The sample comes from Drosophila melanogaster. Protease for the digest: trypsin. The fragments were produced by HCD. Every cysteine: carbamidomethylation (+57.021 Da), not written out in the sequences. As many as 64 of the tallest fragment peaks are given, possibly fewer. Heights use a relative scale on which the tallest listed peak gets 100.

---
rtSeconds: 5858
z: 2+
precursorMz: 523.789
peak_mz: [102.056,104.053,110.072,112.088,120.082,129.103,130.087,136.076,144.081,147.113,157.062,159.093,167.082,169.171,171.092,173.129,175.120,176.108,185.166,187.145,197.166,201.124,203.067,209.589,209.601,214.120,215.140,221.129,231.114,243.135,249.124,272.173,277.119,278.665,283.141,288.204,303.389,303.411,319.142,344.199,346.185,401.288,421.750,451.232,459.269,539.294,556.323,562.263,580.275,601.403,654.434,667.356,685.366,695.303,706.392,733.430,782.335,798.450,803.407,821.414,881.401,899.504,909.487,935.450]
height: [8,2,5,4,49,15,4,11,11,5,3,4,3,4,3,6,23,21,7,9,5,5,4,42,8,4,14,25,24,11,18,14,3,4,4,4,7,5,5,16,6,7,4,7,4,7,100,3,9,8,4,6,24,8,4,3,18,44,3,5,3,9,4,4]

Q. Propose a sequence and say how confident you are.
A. FTLEPLGNR (very high, 99%)

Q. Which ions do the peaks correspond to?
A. y1 175.120 | y3 346.185 | y4 459.269 | y5 556.323 | y5++ 278.665 | y6 685.366 | y7 798.450 | y8 899.504 | b2 249.124 | y5-NH3 539.294 | y6-H2O 667.356 | b2-H2O 231.114 | b3-H2O 344.199 | a2 221.129 | internal-TL-CO 187.145 | internal-TL 215.140 | internal-LE 243.135 | imm E 102.056 | imm R-NH3 112.088 | imm F 120.082

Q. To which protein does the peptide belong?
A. GH14121p (Dmel\CG8043, Q9VHN4), residues 38 to 46.